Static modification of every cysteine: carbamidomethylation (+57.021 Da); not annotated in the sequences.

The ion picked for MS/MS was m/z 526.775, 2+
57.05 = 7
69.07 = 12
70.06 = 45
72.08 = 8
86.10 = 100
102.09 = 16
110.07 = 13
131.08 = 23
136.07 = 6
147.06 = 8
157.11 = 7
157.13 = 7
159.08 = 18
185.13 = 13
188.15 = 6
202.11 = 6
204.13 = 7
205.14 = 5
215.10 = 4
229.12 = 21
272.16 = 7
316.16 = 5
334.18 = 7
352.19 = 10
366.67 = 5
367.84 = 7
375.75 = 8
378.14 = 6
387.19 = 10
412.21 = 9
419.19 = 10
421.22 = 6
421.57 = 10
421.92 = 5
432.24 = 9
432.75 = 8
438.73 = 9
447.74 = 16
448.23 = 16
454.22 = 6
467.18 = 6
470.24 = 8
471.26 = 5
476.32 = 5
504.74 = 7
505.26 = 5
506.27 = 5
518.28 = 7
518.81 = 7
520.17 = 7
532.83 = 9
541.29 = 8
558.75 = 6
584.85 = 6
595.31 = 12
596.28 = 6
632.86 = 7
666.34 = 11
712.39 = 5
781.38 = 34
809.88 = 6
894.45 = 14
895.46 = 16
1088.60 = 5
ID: SAIDAYVEGK
ID confidence: fairly confident, 90%
Formula: C46H73N11O17; Calculated mass: 1051.5186 Da; Bonds covered: 6 of 9; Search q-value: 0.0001; Protein's organism: Haloferax mediterranei; Measured neutral mass: 1051.535 Da; Stretches of unproven order: S1-A2, V7-E8, G9-K10
Fragment annotation:
72.08: immonium V
86.10: immonium L/I
131.08: a2
159.08: b2
204.13: y2
272.16: b3
387.19: b4
432.24: y4
438.73: y8-H2O^2
447.74: y8^2
448.23: y8^2 isotope
595.31: y5
666.34: y6
781.38: y7
894.45: y8
895.46: y8 isotope

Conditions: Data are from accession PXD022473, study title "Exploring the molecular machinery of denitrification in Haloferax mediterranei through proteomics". Sample species: Haloferax mediterranei ATCC 33500. Sample conditions: strain: R-4 (ATCC 33500); material: membrane fraction (detergent micelles); genotype: wild type; treatment: anaerobic with 50 mM nitrate (denitrifying); time: 6 days anaerobic incubation; medium: 20% salt water with 0.5% yeast extract; extract: Triton X-100 solubilised membrane proteins; method: reversed-phase peptide LC, positive ESI QTOF, Auto MS/MS. The proteins underwent trypsin digestion. The experiment used CID for fragmentation.